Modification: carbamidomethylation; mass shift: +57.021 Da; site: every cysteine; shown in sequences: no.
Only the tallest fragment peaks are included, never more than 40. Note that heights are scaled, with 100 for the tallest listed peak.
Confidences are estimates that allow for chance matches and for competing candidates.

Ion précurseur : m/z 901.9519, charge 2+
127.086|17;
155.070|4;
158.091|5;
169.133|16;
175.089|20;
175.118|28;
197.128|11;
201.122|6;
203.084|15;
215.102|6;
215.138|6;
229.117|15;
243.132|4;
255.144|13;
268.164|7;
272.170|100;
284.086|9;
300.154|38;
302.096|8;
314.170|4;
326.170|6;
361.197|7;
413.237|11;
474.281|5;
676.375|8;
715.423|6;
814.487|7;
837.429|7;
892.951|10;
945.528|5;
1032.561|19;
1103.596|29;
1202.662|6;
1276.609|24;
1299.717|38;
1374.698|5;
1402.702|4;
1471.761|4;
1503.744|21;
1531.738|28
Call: AMEGDPVASMVQLLWR (0.90)
Modified residues: none | Calculated mass: 1801.8855 Da | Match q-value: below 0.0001 | Protein match: Putative Universal stress protein (NITMOv2_2991, A0A0K2GEL7) | Protein positions: 94-109 | Observed mass: 1801.889 Da | Order not shown by the fragments: A1-M2, G4-D5, Q12-L13
Peaks accounted for: 175.12 = y1; 361.20 = y2; 474.28 = y3; 715.42 = y5; 814.49 = y6; 945.53 = y7; 1032.56 = y8; 1103.60 = y9; 1202.66 = y10; 1299.72 = y11; 1471.76 = y13; 203.08 = b2; 158.09 = y1-NH3; 175.09 = a2; 268.16 = int(PVA); 284.09 = int(EGD-H2O); 302.10 = int(EGD)

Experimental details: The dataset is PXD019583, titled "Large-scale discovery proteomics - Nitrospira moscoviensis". The sample is from Nitrospira moscoviensis. Recorded for this sample: run type: fraction series; strain: M-1; genome: NZ_CP011801.1; material: cells; medium: NOB mineral salts medium with nitrite; setting: membrane bioreactor, steady state; extract: soluble protein fraction, high pH reversed-phase fractionated; fraction: high pH fraction 8. The proteins had been digested by trypsin. Mass spectrometer: Q Exactive.